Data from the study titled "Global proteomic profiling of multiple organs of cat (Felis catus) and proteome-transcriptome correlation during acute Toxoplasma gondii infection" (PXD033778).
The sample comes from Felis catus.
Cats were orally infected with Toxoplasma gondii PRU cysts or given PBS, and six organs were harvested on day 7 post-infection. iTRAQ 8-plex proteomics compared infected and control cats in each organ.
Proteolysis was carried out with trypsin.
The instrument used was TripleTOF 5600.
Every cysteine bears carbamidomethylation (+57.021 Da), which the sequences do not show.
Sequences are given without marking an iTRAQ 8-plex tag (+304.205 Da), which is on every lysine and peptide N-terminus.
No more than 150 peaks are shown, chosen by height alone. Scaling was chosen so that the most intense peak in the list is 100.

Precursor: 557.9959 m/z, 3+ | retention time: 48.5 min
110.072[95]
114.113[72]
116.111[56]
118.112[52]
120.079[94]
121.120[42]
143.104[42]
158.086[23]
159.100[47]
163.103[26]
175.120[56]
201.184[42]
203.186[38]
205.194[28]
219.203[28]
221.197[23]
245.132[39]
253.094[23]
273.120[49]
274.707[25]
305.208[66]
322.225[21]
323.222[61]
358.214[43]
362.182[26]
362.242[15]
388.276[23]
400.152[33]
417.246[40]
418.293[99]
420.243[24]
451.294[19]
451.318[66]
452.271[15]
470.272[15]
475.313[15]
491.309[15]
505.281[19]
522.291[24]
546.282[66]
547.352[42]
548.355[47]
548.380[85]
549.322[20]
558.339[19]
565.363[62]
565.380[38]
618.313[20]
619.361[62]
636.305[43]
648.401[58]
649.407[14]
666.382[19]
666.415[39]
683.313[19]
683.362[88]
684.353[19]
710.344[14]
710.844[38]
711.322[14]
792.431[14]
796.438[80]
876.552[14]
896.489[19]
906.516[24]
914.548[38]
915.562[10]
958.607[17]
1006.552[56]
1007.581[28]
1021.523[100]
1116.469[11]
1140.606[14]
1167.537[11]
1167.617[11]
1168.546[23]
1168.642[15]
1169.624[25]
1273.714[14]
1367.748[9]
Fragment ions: 175.120 y1, 417.246 y3, 546.282 y4, 683.362 y5, 796.438 y6, 1006.552 y8, 418.293 b1, 565.363 b2, 666.415 b3, 876.552 b5, 547.352 b2-H2O, 648.401 b3-H2O, 619.361 b8-H2O 2+, 110.072 H immonium, 114.113 reporter, 116.111 reporter, 118.112 reporter, 121.120 reporter, 649.407 b3-H2O iso1
Match: IFTPLLHEIER - 98%
PTMs: only the fixed ones | Elemental formula: C71[13C]7H126N19[15N]O20 | Theoretical neutral mass: 1670.9662 Da | Share of listed intensity explained: 38% | Cleavages seen: 8 of 10 | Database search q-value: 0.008 | Species: Felis catus | Stretches of unproven order: P4-L5, I9-E10